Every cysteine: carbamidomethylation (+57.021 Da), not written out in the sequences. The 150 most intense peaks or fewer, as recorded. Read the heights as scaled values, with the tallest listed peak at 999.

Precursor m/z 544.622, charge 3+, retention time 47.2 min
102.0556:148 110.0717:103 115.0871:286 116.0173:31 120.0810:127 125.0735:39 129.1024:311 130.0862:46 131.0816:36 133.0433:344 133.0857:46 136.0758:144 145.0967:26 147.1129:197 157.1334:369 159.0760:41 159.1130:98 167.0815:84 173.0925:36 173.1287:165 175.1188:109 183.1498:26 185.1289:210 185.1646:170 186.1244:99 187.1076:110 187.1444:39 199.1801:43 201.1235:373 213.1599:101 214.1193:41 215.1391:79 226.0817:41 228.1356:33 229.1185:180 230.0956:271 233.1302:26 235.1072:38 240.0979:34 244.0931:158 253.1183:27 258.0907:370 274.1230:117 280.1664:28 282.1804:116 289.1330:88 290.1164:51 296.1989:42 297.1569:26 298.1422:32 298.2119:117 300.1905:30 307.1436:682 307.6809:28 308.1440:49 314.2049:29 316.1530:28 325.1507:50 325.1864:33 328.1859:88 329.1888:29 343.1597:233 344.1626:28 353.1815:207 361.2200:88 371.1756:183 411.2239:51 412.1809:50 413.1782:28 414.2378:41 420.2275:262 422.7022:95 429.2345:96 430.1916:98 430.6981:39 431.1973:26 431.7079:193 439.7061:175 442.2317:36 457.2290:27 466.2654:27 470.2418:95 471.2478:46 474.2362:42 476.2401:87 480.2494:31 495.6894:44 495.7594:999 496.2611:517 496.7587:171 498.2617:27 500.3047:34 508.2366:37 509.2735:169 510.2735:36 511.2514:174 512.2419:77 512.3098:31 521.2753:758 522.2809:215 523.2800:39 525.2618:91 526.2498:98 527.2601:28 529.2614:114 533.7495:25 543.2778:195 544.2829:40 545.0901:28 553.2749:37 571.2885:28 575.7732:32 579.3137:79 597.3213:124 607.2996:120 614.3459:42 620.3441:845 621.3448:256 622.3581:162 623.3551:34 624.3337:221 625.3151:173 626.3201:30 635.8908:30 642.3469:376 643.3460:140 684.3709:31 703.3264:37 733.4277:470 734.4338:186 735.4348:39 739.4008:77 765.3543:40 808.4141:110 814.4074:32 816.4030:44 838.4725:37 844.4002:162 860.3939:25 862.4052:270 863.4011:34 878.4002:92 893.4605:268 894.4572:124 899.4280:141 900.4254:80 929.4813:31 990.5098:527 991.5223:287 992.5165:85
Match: LSVENVPCIVTLCK
Confidence: confident
Lower-ranked matches: none
Mods: only the fixed ones
Elemental formula: C70H122N18O22S2
Calculated mass: 1630.8423 Da
Explained intensity: 67%
Cleavages seen: 11 of 13
Order not fixed by the main ion series: L1-S2, N5-V6
Fragment annotation: 102.0556 = immonium E | 129.1024 = y(1)-H2O | 130.0862 = y(1)-NH3 | 133.0433 = immonium C(cam) | 147.1129 = y(1) | 159.1130 = int SV-CO | 173.1287 = a(2) | 185.1646 = int IV-CO | 186.1244 = int NV-CO | 187.1076 = int SV | 187.1444 = int TL-CO | 201.1235 = b(2) | 213.1599 = int IV | 214.1193 = int NV | 215.1391 = int TL | 226.0817 = int EN-H2O | 229.1185 = int VE | 230.0956 = int PC-CO | 244.0931 = int EN | 258.0907 = int PC | 274.1230 = int CI | 282.1804 = b(3)-H2O | 289.1330 = y(2)-H2O | 290.1164 = y(2)-NH3 | 296.1989 = int IVT-H2O | 298.1422 = int SVE-H2O | 300.1905 = b(3) | 307.1436 = y(2) | 308.1440 = y(2) isotope | 314.2049 = int IVT | 316.1530 = int SVE | 325.1507 = int VEN-H2O | 343.1597 = int VEN | 344.1626 = int VEN isotope | 371.1756 = int PCI | 411.2239 = b(4)-H2O | 420.2275 = y(3) | 429.2345 = b(4) | 430.1916 = int SVEN | 431.1973 = int SVEN isotope | 442.2317 = int VENV | 470.2418 = int VPCI | 471.2478 = int VPCI isotope | 474.2362 = int CIVT | 495.7594 = y(8)^2 | 496.2611 = y(8)^2 isotope | 496.7587 = y(8)^2 2nd isotope | 521.2753 = y(4) | 522.2809 = y(4) isotope | 523.2800 = y(4) 2nd isotope | 525.2618 = b(5)-H2O | 526.2498 = b(5)-NH3 | 571.2885 = int PCIVT | 620.3441 = y(5) | 621.3448 = y(5) isotope | 624.3337 = b(6)-H2O | 625.3151 = b(6)-NH3 | 626.3201 = b(6)-NH3 isotope | 642.3469 = b(6) | 643.3460 = b(6) isotope | 684.3709 = int PCIVTL | 733.4277 = y(6) | 734.4338 = y(6) isotope | 735.4348 = y(6) 2nd isotope | 739.4008 = b(7) | 893.4605 = y(7) | 894.4572 = y(7) isotope | 899.4280 = b(8) | 900.4254 = b(8) isotope | 990.5098 = y(8)

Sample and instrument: Origin (species): Homo sapiens. Sample details: strain: HEK293T; medium: DMEM with 10% fetal calf serum and 2 mM glutamine; method: Q Exactive, HCD, label-free. Digestion of the proteins employed trypsin. The fragments were produced by HCD.